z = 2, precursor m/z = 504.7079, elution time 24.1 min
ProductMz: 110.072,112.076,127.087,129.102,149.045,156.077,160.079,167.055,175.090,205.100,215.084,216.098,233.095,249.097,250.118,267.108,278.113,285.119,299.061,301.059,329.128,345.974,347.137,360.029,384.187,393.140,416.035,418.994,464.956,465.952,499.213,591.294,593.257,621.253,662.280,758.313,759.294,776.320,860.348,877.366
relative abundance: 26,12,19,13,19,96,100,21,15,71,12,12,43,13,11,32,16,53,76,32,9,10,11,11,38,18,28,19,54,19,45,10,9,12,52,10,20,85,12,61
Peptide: MTNYDVEH (99%)
Modifications: none; Calculated monoisotopic mass: 1007.4018 Da; Error: -0.6 ppm; Backbone bonds with an ion: 7 of 7; Source protein: Annexin A6 (ANXA6, P08133); Protein positions: 569-576; Measured neutral mass: 1007.401 Da
Marked peaks:
110.072: imm(H)
156.077: y1
205.100: a2
215.084: b2-H2O
216.098: internal-TN
233.095: b2
250.118: internal-NY-CO
267.108: y2-H2O
278.113: internal-NY
285.119: y2
329.128: b3-H2O
347.137: b3
384.187: y3
393.140: internal-NYD
499.213: y4
662.280: y5
758.313: y6-H2O
759.294: y6-NH3
776.320: y6
860.348: y7-NH3
877.366: y7

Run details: Origin (species): Homo sapiens. Dissociation method: HCD.